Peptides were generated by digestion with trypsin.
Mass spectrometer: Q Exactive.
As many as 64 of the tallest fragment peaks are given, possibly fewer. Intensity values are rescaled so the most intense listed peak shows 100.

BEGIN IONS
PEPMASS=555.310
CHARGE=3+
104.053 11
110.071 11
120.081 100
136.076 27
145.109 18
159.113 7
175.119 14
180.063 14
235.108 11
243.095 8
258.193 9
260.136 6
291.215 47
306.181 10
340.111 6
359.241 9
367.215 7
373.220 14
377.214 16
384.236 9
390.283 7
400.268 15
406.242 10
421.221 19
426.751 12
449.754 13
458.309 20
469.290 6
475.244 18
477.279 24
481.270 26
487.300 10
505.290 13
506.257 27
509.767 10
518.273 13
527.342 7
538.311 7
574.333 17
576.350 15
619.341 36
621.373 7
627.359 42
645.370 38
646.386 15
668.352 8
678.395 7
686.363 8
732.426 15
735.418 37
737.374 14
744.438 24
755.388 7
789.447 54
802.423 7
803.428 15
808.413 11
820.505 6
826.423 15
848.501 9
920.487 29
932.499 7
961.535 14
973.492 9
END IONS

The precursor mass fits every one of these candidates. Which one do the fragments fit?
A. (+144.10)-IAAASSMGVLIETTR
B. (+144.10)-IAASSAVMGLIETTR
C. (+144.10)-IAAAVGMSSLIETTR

Answer: B

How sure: firm, 99%
Peak assignments: {"y1": 175.119, "y3": 377.214, "y4": 506.257, "y5": 619.341, "y6": 732.426, "y7": 789.447, "y8": 920.487, "y13++": 668.352, "b1": 258.193, "b3": 400.268, "b4": 487.300, "b5": 574.333, "b6": 645.370, "b7": 744.438, "b9": 932.499, "b4-H2O": 469.290, "b6-H2O": 627.359, "immonium M": 104.053, "cleaved tag": 145.109}